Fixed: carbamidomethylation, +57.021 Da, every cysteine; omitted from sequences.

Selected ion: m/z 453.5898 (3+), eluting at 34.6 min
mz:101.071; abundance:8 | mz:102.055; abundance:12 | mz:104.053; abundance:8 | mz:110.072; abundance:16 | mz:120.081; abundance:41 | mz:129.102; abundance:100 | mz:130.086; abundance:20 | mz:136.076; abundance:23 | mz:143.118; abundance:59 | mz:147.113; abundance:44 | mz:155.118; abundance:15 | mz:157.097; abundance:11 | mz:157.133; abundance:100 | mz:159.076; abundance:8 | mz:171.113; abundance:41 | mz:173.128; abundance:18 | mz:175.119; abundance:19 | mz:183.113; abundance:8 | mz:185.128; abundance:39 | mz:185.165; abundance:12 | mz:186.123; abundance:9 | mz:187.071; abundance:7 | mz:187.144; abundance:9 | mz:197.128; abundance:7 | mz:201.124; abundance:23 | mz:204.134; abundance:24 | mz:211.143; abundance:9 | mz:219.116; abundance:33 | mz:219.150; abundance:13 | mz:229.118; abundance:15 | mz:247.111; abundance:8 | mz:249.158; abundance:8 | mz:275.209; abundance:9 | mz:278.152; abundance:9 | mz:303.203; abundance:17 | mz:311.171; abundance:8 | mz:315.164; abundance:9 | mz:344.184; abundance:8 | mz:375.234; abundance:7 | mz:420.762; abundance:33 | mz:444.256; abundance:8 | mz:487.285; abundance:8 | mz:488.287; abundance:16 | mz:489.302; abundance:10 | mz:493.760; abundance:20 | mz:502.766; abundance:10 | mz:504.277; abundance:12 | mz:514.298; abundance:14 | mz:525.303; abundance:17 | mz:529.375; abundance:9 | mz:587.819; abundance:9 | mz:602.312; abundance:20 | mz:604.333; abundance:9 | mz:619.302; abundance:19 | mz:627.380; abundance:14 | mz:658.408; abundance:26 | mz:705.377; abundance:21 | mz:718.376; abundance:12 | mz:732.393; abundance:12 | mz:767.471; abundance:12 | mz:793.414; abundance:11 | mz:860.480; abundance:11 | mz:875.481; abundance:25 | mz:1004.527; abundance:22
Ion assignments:
147.113,y1 +K
275.209,y2 +K
489.302,y4 +DV
604.333,y5 +D
705.377,y6 +T
875.481,y8 +GL
1004.527,y9 +E
502.766,y9 2+
587.819,y11 2+ +AV
185.128,b2 +AL
129.102,y1-H2O
130.086,y1-NH3
344.184,y6-H2O 2+
493.760,y9-H2O 2+
157.133,a2
102.055,imm(E)
Peptide call: ALAVEGLTDDVKK [99%]
Mods: none
Formula: C59H103N15O21
Precursor error: +1.7 ppm
Matched intensity: 38%
Residues the ladder does not order: A1-L2, A3-V4, G6-L7, D10-V11

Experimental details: Protein digestion was performed with trypsin.